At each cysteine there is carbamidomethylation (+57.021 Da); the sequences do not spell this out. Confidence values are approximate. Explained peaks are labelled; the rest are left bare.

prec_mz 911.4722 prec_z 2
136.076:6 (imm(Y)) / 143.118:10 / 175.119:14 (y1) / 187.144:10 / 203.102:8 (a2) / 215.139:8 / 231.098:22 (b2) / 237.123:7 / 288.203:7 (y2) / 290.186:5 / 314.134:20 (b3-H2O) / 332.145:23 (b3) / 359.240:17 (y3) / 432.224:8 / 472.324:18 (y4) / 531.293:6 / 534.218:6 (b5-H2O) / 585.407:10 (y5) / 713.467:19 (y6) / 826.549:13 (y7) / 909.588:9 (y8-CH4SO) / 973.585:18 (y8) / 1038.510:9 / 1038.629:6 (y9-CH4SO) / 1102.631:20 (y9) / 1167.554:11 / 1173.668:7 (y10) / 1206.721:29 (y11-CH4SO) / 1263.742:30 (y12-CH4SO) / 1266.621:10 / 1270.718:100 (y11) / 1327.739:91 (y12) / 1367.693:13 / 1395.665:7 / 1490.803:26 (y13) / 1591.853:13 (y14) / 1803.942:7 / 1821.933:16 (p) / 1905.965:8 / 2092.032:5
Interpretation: TETYGPAEM[+15.9949]IQILAIR
Certainty: 99%
Modifications: oxidation on M9; Chemical formula: C80H132N20O26S; Bond coverage: 14 of 15; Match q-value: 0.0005; Measured neutral mass: 1820.930 Da

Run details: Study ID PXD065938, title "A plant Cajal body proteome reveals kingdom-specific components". The sample under study is from Nicotiana benthamiana. Recorded for this sample: material: leaf nuclear fractions and isolated Cajal bodies; extract: fluorescence-activated sorted nuclei and particles, crosslink reversed; method: label-free, Orbitrap Exploris 480, top20 HCD; pooled peak list. The sample was digested using trypsin. Fragment m/z values are singly charged equivalents where a charge could be assigned, and as recorded otherwise.